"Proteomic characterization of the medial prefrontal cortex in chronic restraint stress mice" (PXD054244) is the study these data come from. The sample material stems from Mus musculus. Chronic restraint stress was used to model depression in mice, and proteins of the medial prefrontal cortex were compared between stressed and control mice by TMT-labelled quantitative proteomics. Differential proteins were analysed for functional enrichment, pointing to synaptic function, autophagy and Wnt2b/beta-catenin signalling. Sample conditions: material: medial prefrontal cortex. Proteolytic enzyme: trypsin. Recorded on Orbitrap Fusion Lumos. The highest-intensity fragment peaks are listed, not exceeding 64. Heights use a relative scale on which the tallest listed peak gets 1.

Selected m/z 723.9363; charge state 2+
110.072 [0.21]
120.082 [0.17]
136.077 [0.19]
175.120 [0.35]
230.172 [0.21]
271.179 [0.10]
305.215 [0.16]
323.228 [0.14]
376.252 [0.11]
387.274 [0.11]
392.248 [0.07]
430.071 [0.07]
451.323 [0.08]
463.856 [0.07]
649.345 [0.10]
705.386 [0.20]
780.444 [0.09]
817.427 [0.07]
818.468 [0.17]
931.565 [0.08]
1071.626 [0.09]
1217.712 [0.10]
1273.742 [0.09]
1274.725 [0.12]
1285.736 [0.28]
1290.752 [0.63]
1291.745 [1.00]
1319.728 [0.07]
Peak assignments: 175.120 is y1, 387.274 is y3, 1071.626 is y10, 376.252 is b1, 705.386 is b5, 818.468 is b6, 931.565 is b7, 271.179 is y2-17, 305.215 is tag ion
Call: [TMTpro]-AGSQGLLEVLR
Reliability: very high
Calculated monoisotopic mass: 1445.8527 Da | Explained intensity: 27% | Backbone bonds with an ion: 6 of 10 | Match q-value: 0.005 | Species: Mus musculus | Neutral mass: 1445.858 Da